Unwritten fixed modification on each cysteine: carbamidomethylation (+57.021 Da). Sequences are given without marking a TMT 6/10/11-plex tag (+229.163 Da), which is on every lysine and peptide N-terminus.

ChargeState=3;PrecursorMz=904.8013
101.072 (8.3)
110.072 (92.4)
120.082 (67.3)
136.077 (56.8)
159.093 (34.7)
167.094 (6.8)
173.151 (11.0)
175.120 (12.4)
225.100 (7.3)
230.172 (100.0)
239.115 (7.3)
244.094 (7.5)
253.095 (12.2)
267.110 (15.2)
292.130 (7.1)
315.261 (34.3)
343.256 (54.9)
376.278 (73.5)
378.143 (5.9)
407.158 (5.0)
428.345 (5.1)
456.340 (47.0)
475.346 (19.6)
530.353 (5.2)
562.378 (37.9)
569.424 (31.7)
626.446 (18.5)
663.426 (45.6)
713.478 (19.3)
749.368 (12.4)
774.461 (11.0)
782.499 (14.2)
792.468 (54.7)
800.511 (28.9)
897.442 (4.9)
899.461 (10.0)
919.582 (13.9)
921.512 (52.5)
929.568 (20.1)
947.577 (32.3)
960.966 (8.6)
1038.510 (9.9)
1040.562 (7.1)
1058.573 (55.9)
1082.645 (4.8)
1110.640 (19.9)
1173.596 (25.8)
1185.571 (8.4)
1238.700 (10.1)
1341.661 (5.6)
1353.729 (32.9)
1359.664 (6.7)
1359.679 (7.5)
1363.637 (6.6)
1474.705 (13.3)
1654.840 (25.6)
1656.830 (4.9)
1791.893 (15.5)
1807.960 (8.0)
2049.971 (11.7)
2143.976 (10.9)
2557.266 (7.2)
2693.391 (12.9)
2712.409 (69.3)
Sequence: ILLGSSFYQDWDHEETSVK
Probability: 0.99
Not ruled out: nothing close
Mods: only the fixed ones
Calculated monoisotopic mass: 2711.3848 Da
Error: -1.0 ppm
Share of listed intensity explained: 92%
Cleavages seen: 18 of 18
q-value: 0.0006
Protein: Hydrogenase (PHG065, Q7WXQ3)
Protein positions: 321-339
Species: Cupriavidus necator
Precursor neutral mass: 2711.382 Da
Peak identities:
101.072 (8.3) "immonium Q"
110.072 (92.4) "immonium H"
120.082 (67.3) "immonium F"
136.077 (56.8) "immonium Y"
159.093 (34.7) "immonium W"
167.094 (6.8) "none"
173.151 (11.0) "none"
175.120 (12.4) "none"
225.100 (7.3) "internal-DH-CO"
230.172 (100.0) "intact tag"
239.115 (7.3) "internal-HE-CO"
244.094 (7.5) "internal-QD"
253.095 (12.2) "internal-DH"
267.110 (15.2) "internal-HE"
292.130 (7.1) "internal-YQ"
315.261 (34.3) "a1"
343.256 (54.9) "b1"
376.278 (73.5) "y1"
378.143 (5.9) "none"
407.158 (5.0) "internal-YQD"
428.345 (5.1) "a2"
456.340 (47.0) "b2"
475.346 (19.6) "y2"
530.353 (5.2) "none"
562.378 (37.9) "y3"
569.424 (31.7) "b3"
626.446 (18.5) "b4"
663.426 (45.6) "y4"
713.478 (19.3) "b5"
749.368 (12.4) "none"
774.461 (11.0) "y5-H2O"
782.499 (14.2) "b6-H2O"
792.468 (54.7) "y5"
800.511 (28.9) "b6"
897.442 (4.9) "none"
899.461 (10.0) "none"
919.582 (13.9) "a7"
921.512 (52.5) "y6"
929.568 (20.1) "b7-H2O"
947.577 (32.3) "b7"
960.966 (8.6) "b14++"
1038.510 (9.9) "none"
1040.562 (7.1) "y7-H2O"
1058.573 (55.9) "y7"
1082.645 (4.8) "a8"
1110.640 (19.9) "b8"
1173.596 (25.8) "y8"
1185.571 (8.4) "y18++"
1238.700 (10.1) "b9"
1341.661 (5.6) "y9-H2O"
1353.729 (32.9) "b10"
1359.664 (6.7) "none"
1359.679 (7.5) "y9"
1363.637 (6.6) "none"
1474.705 (13.3) "y10"
1654.840 (25.6) "b12"
1656.830 (4.9) "none"
1791.893 (15.5) "b13"
1807.960 (8.0) "none"
2049.971 (11.7) "b15"
2143.976 (10.9) "y16"
2557.266 (7.2) "none"
2693.391 (12.9) "none"
2712.409 (69.3) "precursor"

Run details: The sample derives from Cupriavidus necator H16. Sample conditions: strain: H16; material: cells. The protease used was trypsin. MS used: Q Exactive. These are deconvoluted peaks, so an ion of higher charge, the precursor included, can appear at its 1+ m/z.